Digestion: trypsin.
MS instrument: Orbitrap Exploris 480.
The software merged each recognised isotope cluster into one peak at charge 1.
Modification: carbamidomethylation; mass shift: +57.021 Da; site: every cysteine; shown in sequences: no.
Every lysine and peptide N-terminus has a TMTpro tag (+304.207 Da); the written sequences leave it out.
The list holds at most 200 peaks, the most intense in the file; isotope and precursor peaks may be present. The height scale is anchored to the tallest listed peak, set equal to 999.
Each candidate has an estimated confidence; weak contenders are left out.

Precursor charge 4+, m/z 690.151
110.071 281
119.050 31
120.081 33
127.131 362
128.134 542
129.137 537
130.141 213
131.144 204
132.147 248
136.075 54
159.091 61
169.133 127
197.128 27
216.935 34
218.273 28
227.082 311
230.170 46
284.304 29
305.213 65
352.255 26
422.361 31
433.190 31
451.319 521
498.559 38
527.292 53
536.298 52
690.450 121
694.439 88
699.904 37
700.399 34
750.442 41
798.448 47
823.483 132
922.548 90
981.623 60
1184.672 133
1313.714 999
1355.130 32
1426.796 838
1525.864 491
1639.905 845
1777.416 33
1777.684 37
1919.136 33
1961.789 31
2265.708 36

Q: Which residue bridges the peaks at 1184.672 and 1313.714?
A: It works out to 129.042, which fits glutamate (E) (residue mass 129.043).

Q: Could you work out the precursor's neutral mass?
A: 2756.575 Da = 4 × (m/z − 1.00728).

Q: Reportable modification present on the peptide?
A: None to report.

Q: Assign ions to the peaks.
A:
| m/z | ion |
|---|---|
| 451.319 | y(1) |
| 694.439 | y(4) |
| 823.483 | y(5) |
| 922.548 | y(6) |
| 750.442 | b(4) |
| 536.298 | b(7)^2 |
| 1184.672 | b(8) |
| 1313.714 | b(9) |
| 1426.796 | b(10) |
| 1525.864 | b(11) |
| 1639.905 | b(12) |
| 527.292 | b(7)-H2O^2 |
| 169.133 | internal PV-CO |
| 197.128 | internal PV |
| 110.071 | immonium H |
| 120.081 | immonium F |
| 305.213 | whole tag |
| 127.131 | reporter ion |
| 128.134 | reporter ion |
| 129.137 | reporter ion |
| 130.141 | reporter ion |
| 131.144 | reporter ion |
| 132.147 | reporter ion |

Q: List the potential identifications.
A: LAFNPSHLEIVNPVVEGSVK
Conf.: 99%